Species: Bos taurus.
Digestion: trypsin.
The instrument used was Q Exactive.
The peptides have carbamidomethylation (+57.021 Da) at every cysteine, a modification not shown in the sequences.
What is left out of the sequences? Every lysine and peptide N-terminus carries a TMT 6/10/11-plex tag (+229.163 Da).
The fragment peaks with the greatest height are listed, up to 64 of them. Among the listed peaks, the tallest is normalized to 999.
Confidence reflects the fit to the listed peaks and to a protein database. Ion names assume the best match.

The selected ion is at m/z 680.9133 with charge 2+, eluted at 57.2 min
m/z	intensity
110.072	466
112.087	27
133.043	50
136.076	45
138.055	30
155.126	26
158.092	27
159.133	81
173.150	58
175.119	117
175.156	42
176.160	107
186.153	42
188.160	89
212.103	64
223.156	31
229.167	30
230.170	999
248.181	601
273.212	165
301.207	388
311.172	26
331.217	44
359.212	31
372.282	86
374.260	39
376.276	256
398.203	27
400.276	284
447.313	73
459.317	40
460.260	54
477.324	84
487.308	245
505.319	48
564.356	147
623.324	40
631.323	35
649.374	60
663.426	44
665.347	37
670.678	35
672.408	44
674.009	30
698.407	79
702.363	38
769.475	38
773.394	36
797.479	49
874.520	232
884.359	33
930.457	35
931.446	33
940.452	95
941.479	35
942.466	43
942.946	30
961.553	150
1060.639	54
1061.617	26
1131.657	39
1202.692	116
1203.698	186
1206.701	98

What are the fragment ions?
230.170  cleaved tag
273.212  a1
301.207  b1
311.172  internal-PNV
372.282  a2
376.276  y1
398.203  internal-VSPN
400.276  b2
459.317  a3
477.324  y2
487.308  b3
564.356  y3
663.426  y4
672.408  precursor-NH3++
698.407  b5
769.475  a6
797.479  b6
874.520  y6
961.553  y7

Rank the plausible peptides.
AVSPNVSTK, probability 99%

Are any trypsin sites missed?
None present.

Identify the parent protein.
Peptidoglycan recognition protein 1 (PGLYRP2, E1BH94), residues 189 to 197.